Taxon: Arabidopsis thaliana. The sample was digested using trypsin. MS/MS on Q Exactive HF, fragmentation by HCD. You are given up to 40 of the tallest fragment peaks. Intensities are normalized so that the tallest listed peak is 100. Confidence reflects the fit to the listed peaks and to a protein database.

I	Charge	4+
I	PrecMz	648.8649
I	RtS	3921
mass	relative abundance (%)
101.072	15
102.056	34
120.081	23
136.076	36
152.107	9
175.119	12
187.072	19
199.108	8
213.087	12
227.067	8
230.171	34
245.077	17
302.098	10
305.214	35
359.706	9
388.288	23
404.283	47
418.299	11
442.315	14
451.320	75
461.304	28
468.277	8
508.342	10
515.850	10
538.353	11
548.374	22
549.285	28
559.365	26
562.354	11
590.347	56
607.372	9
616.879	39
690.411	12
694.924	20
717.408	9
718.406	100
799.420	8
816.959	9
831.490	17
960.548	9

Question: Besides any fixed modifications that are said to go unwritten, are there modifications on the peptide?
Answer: Yes: a TMTpro tag on the N-terminus, a TMTpro tag on K14 and a TMTpro tag on K15.

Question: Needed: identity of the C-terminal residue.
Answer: Lysine [K].

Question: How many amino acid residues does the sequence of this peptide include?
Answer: It has 15 residues.

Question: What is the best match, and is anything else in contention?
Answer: [TMTpro]-VGEQLEDEGVDSFK[TMTpro]K[TMTpro]
Conf.: confident, 99%

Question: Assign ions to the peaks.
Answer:
451.320: y1
442.315: y2++
515.850: y3++
559.365: y4++
616.879: y5++
694.924: y7++
816.959: y9++
404.283: b1
461.304: b2
590.347: b3
718.406: b4
831.490: b5
562.354: a3
690.411: a4
187.072: internal-GE
227.067: internal-ED-H2O
245.077: internal-ED
302.098: internal-DEG
101.072: imm. Q
102.056: imm. E
120.081: imm. F
305.214: cleaved tag

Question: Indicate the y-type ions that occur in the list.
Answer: y1, y2, y3, y4, y5, y7 and y9.

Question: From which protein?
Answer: Transaldolase (AN1_LOCUS22108, A0A654G0W2), residues 403 to 417 (shared; other genes: 1).

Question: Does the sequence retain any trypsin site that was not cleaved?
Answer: Missed cleavages: 1; C-terminal to K14.

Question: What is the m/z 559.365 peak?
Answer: Peak m/z 559.365 -> y4++: the last 4 residues (SFKK), charge 2+.